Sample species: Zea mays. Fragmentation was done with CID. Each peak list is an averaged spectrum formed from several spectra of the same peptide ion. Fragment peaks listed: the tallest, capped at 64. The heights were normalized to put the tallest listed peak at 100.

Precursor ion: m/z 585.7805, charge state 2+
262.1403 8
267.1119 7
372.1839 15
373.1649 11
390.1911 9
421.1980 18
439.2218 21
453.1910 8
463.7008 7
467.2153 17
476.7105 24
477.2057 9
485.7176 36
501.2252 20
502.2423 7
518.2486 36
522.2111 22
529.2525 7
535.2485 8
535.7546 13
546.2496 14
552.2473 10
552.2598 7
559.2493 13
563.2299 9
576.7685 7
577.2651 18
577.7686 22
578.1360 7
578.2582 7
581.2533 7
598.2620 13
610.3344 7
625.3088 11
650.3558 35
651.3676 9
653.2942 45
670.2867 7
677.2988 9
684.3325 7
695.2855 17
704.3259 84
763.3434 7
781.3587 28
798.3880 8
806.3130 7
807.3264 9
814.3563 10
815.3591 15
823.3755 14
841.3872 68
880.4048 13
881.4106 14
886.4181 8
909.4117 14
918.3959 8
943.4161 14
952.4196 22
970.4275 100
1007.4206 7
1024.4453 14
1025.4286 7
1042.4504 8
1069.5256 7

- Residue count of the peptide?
  It has 9 residues.

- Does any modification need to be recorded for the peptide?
  No modifications to list.

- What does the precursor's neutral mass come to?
  Taking the proton mass 1.00728 off the m/z and then multiplying by 2 gives 1169.546 Da.

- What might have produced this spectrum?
  * TVEHWQQDK [0.99]

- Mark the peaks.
  y(2) 262.14, y(3)-H2O 372.18, y(3)-NH3 373.16, y(3) 390.19, y(6)²⁺ 421.20, a(4) 439.22, b(4) 467.22, y(7)-H2O²⁺ 476.71, y(7)-NH3²⁺ 477.21, y(7)²⁺ 485.72, y(4)-NH3 501.23, y(4) 518.25, y(8)²⁺ 535.25, internal-VEHW 552.25, precursor-H2O²⁺ 576.77, precursor-NH3²⁺ 577.27, precursor-NH3²⁺ iso1 577.77, a(5) 625.31, b(5) 653.29, y(5) 704.33, b(6)-H2O 763.34, b(6) 781.36, y(6)-H2O 823.38, y(6) 841.39, a(7) 881.41, b(7) 909.41, y(7)-H2O 952.42, y(7) 970.43, b(8)-NH3 1007.42, b(8) 1024.45, y(8) 1069.53

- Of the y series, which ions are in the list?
  y2, y3, y4, y5, y6, y7 and y8.

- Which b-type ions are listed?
  b4, b5, b6, b7 and b8.

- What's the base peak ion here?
  The signal at m/z 970.4275 is annotated y(7): the last 7 residues (EHWQQDK), charge 1+.

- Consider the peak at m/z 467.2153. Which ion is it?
  m/z 467.2153: b(4), the first 4 residues (TVEH), charge 1+.